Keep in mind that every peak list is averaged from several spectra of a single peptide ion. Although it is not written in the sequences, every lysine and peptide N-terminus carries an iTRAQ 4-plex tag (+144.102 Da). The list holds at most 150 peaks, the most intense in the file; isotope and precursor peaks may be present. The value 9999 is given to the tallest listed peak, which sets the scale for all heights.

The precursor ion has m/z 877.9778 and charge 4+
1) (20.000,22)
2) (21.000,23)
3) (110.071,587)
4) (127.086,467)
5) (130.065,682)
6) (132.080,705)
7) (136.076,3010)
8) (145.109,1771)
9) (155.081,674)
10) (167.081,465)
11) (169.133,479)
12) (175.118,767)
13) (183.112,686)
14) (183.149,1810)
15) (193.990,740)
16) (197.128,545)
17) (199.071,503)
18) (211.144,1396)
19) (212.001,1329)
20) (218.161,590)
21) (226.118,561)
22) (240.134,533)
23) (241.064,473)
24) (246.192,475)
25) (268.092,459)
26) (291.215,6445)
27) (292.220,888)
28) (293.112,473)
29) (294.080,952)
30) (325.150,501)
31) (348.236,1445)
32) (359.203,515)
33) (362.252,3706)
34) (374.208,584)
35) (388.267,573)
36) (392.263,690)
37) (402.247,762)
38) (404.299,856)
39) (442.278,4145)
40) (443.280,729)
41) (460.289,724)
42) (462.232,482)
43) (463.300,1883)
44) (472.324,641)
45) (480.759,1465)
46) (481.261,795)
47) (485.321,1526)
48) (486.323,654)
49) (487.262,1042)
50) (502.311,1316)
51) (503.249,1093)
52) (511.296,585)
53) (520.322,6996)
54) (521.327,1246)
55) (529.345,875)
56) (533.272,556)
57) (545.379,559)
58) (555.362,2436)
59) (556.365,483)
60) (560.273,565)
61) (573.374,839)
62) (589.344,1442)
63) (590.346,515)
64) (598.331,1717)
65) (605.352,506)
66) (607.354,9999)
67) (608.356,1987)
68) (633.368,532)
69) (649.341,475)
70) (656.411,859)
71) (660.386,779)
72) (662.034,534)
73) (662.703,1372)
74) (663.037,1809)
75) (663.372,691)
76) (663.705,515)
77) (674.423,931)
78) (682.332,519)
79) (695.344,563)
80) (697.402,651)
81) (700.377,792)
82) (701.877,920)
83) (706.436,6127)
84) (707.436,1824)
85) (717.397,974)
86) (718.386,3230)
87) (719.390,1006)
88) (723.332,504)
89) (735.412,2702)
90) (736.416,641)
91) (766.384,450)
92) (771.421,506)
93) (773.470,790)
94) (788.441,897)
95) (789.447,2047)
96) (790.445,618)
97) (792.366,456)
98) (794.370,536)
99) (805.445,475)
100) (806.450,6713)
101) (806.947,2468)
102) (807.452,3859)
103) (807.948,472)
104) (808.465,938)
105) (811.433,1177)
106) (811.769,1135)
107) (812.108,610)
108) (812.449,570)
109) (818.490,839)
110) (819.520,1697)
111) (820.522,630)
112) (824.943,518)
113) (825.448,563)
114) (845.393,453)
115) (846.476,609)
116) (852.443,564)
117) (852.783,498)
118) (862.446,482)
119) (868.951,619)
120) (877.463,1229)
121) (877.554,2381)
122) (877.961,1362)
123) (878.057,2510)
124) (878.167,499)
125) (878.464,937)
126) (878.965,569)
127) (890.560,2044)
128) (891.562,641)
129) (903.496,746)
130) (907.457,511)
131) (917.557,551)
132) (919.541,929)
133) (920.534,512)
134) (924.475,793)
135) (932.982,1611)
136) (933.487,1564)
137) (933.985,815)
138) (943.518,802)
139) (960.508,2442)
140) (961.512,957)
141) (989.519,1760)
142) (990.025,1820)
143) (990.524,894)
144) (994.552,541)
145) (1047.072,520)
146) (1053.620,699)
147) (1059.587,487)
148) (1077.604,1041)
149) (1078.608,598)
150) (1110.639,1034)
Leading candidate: TLTITDNGIGMDKSELINNLGTIAQSGTAK [99%]
Mods: only the fixed ones
Formula: C141[13C]9H258N39[15N]3O51S
Bonds covered: 18 of 29
Fragment assignments: y1 at 291.22, y2 at 362.25, y3 at 463.30, y4 at 520.32, y5 at 607.35, y6 at 735.41, y7 at 806.45, y8 at 919.54, y10 at 1077.60, b3 at 460.29, b4 at 573.37, b5 at 674.42, b6 at 789.45, b7 at 903.50, b8 at 960.51, b13++ at 824.94, b15++ at 932.98, b16++ at 989.52, y4-H2O at 502.31, y5-H2O at 589.34, y6-H2O at 717.40, y6-NH3 at 718.39, y6-H2O++ at 359.20, y7-H2O at 788.44, y10-H2O at 1059.59, b3-H2O at 442.28, b4-H2O at 555.36, b5-H2O at 656.41, b15-NH3++ at 924.48, a1 at 218.16, a4 at 545.38, tag ion at 145.11, y1 iso1 at 292.22, b3-H2O iso1 at 443.28, y4 iso1 at 521.33, b4-H2O iso1 at 556.37, y5-H2O iso1 at 590.35, y5 iso1 at 608.36, y6-NH3 iso1 at 719.39, y6 iso1 at 736.42, b6 iso1 at 790.45, y7 iso1 at 807.45, y7 iso2 at 808.47, b13++ iso1 at 825.45, y8 iso1 at 920.53, b15++ iso1 at 933.49, b15++ iso2 at 933.99, b8 iso1 at 961.51, b16++ iso1 at 990.03, b16++ iso2 at 990.52, y10 iso1 at 1078.61

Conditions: Sampled organism(s): Plasmodium falciparum. Fragmentation technique: HCD.